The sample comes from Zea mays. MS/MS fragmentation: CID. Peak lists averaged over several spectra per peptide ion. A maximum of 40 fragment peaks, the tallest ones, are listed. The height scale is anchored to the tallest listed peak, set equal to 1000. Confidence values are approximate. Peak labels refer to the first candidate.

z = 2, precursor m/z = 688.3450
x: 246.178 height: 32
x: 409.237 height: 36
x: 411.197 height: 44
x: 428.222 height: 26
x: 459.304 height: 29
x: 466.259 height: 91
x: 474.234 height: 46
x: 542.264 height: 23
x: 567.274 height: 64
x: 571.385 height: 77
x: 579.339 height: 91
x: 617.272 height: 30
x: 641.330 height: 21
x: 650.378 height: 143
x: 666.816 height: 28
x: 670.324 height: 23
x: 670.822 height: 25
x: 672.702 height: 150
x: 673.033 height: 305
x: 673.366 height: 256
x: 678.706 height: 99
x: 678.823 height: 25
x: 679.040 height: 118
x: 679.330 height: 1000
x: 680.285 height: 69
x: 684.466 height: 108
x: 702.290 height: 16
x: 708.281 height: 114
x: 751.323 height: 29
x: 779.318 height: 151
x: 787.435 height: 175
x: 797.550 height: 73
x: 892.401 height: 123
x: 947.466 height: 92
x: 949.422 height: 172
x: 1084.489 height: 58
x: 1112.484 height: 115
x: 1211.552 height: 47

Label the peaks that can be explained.
* 246.178 = y2 +VK
* 409.237 = y3 +Y
* 466.259 = y4 +G
* 579.339 = y5 +L
* 650.378 = y6 +A
* 787.435 = y7 +H
* 947.466 = y8 +C[Carbamidomethyl]
* 474.234 = y8 2+
* 567.274 = y9 2+ +W
* 411.197 = b3-H2O
* 708.281 = b5-H2O
* 779.318 = b6-H2O
* 892.401 = b7-H2O
* 949.422 = b8-H2O
* 1112.484 = b9-H2O
* 1211.552 = b10-H2O
* 679.330 = precursor-H2O 2+

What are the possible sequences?
  ELWC[Carbamidomethyl]HALGYVK - 99%

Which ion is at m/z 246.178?
The ion at m/z 246.178 is y2, corresponding to the last 2 residues (VK), charge 1+.